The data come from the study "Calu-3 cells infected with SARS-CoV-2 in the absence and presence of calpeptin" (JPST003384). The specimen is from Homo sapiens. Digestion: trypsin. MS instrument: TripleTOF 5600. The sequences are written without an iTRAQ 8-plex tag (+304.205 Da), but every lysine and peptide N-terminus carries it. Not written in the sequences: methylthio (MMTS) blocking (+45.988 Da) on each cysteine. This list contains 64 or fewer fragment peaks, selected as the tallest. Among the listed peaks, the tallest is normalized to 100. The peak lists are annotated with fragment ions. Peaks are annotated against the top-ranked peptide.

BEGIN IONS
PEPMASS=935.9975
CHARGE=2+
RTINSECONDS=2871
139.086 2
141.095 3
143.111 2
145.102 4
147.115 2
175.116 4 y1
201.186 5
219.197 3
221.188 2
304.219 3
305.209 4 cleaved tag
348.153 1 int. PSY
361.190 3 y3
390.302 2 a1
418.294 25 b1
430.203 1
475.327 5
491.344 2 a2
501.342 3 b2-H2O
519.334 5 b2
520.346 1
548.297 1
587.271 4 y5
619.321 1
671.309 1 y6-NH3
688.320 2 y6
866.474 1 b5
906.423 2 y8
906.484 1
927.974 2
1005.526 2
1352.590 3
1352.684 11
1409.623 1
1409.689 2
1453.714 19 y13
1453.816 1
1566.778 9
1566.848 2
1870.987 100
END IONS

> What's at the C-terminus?
Arginine, written R.

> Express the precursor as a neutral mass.
1869.980 Da = 2 × (m/z − 1.00728).

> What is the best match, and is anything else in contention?
ITPSYVAFTPEGER
How sure: firm, 99%

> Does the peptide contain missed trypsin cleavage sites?
Missed sites: 0.